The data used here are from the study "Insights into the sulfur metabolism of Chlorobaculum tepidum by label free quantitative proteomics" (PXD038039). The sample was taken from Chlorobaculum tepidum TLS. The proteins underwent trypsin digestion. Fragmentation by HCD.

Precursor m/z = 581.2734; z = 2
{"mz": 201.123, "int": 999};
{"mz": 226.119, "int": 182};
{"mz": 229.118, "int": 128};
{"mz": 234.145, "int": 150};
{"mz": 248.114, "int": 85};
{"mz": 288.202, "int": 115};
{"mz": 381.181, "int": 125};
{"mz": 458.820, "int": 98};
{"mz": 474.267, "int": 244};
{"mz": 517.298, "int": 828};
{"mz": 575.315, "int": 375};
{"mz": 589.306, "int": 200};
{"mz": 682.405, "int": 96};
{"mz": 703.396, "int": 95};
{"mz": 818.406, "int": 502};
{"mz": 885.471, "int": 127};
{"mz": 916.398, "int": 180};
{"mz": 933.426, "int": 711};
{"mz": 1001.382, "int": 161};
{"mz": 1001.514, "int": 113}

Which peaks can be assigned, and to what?
288.202 [y2] | 474.267 [y4] | 575.315 [y5] | 818.406 [y7] | 933.426 [y8] | 229.118 [b2] | 916.398 [y8-NH3] | 201.123 [a2]

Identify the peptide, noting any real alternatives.
DIDNETGELR
Posterior probability: 99%

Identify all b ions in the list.
b2.

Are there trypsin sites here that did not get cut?
None were missed.